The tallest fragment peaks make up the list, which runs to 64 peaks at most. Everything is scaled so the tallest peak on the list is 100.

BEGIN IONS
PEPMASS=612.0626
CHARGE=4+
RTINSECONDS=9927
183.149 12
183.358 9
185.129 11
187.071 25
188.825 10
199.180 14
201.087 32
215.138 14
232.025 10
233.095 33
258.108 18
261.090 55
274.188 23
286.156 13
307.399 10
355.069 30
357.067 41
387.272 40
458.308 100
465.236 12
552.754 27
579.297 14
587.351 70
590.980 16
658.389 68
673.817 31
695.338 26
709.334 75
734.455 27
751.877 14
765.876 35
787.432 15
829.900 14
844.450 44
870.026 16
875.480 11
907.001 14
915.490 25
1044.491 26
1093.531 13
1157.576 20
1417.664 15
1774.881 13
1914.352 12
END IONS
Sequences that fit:
1. MEIDKDRTDLEAIAGEAEALVR (prob. 99%)
Calculated monoisotopic mass: 2444.2217 Da | Explained intensity: 66% | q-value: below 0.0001 | Protein match: Pantothenate synthetase (panC, Q8KBY5) | Taxon: Chlorobaculum tepidum | Residues the ladder does not order: M1-E2, I3-D9, L10-E11, V21-R22
Identified fragments: 185.129 = AI internal, 187.071 = GE internal, 201.087 = EA internal, 233.095 = a2, 258.108 = AGE internal, 261.090 = b2, 274.188 = y2, 387.272 = y3, 458.308 = y4, 552.754 = b9 2+, 587.351 = y5, 658.389 = y6, 673.817 = b11 2+, 709.334 = b12 2+, 765.876 = b13 2+, 787.432 = y7, 829.900 = b15 2+, 844.450 = y8, 915.490 = y9, 1417.664 = b12

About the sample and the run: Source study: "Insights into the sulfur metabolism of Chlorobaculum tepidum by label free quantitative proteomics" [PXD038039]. The sample under study is from Chlorobaculum tepidum TLS. The sample: material: whole cell lysate; time: 40 hours post incubation. The proteins were cleaved with trypsin. Fragment ions were generated by HCD.